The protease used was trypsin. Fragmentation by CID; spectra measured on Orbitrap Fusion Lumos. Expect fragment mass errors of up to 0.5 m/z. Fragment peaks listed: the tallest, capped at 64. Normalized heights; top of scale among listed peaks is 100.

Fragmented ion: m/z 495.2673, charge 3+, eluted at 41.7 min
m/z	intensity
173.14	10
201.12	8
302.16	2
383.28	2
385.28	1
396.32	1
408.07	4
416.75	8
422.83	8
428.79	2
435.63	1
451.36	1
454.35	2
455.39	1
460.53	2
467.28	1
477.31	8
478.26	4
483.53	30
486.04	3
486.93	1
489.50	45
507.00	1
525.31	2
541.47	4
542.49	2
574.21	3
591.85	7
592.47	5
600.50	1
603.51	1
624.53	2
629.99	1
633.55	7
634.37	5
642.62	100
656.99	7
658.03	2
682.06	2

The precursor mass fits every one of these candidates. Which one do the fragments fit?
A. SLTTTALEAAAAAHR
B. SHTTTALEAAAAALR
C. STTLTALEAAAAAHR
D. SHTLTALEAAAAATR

A (SLTTTALEAAAAAHR).

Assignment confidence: 0.99
Interpreted peaks:
m/z 541.47: y11++
m/z 591.85: y12++
m/z 642.62: y13++
m/z 201.12: b2
m/z 633.55: y13-H2O++
m/z 422.83: y13-H2O+++
m/z 173.14: a2
m/z 489.50: precursor-H2O+++